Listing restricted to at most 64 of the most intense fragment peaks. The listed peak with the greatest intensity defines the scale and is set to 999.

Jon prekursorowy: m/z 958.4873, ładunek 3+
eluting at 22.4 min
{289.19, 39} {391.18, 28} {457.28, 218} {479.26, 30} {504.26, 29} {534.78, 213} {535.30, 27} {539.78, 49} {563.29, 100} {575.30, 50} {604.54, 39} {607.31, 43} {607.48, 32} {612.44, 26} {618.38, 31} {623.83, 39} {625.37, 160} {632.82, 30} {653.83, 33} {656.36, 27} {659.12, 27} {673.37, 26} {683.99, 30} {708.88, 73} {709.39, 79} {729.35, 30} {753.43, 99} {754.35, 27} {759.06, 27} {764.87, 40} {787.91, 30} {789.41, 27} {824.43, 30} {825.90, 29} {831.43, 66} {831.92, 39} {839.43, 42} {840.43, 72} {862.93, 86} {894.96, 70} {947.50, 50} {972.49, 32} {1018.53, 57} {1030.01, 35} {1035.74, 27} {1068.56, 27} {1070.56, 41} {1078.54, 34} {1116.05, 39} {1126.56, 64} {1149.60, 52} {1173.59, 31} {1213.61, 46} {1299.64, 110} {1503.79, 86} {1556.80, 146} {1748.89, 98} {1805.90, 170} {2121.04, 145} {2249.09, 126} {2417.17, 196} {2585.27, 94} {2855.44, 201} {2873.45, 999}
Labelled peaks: y3+ = 289.19, y5+ = 457.28, int. PAAAAP = 479.26, b11++ = 504.26, y11++ = 534.78, b12++ = 539.78, y12++ = 563.29, b13++ = 575.30, b14++ = 623.83, y7+ = 625.37, b15++ = 673.37, b16++ = 708.88, b16++ iso1 = 709.39, y16++ = 729.35, y8+ = 753.43, y17++ = 764.87, b18++ = 787.91, b19++ = 831.43, b9+ = 839.43, y19++ = 862.93, b21-NH3++ = 894.96, y11+ = 1068.56, b12+ = 1078.54, b25-H2O++ = 1116.05, b13+ = 1149.60, b26++ = 1173.59, y14+ = 1299.64, b17+ = 1503.79, b18-H2O+ = 1556.80, b20+ = 1748.89, b21+ = 1805.90, b24+ = 2121.04, b25+ = 2249.09, b27+ = 2417.17, b29+ = 2585.27, prec+ = 2873.45
ID: EEAKPAAAAPAAAPVASASSGPAM[+15.9949]QPAPAAAK (99%)
PTMs: oxidation on M24; Monoisotopic mass: 2872.4389 Da; Error: +0.4 ppm; Protein match: Dihydrolipoyllysine-residue succinyltransferase component of 2-oxoglutarate dehydrogenase complex (sucB, Q57AX6); Protein positions: 92-123; Species: Brucella abortus; Neutral mass: 2872.440 Da

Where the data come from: The sample derives from Brucella abortus. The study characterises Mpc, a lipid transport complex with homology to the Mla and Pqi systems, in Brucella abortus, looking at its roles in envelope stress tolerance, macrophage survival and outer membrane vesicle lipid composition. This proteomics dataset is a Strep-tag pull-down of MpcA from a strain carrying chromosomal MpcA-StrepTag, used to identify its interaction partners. Conditions of this sample: material: cell lysate; extract: Strep-tag affinity pull-down of MpcA (MagStrep XT beads). The digest was prepared with trypsin. Data were collected on timsTOF Pro.